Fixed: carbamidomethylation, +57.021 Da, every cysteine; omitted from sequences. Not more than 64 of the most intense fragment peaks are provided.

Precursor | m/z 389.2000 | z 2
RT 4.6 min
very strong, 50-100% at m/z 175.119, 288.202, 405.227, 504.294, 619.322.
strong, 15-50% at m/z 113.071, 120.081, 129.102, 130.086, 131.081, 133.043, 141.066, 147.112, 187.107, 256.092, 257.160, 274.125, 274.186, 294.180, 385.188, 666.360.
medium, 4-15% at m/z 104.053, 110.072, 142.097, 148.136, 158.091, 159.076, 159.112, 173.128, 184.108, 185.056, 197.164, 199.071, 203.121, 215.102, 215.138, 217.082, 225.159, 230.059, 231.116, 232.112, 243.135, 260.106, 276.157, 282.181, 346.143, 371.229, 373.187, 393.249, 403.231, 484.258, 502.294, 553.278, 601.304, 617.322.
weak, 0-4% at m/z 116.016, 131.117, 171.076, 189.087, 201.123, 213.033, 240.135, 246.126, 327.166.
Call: GTDVMVR (secure)
Mods: none
Formula: C31H56N10O11S
Backbone bonds with an ion: 5 of 6
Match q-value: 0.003
Observed mass: 776.385 Da
Order not fixed by the main ion series: G1-T2
Marked peaks: {"175.119": "y1 +R", "274.186": "y2 +V", "405.227": "y3 +M", "504.294": "y4 +V", "619.322": "y5 +D", "159.076": "b2 +GT", "158.091": "y1-NH3", "257.160": "y2-NH3", "141.066": "b2-H2O", "256.092": "b3-H2O", "131.081": "a2", "187.107": "internal DV-CO", "189.087": "internal TD-CO", "199.071": "internal TD-H2O", "203.121": "internal VM-CO", "215.102": "internal DV", "217.082": "internal TD", "231.116": "internal VM", "346.143": "internal DVM", "104.053": "imm. M"}

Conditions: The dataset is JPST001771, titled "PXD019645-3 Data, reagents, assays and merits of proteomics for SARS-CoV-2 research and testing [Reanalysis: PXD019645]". Sample conditions: material: cells. The protease here was trypsin. Acquisition was done on Orbitrap Fusion Lumos.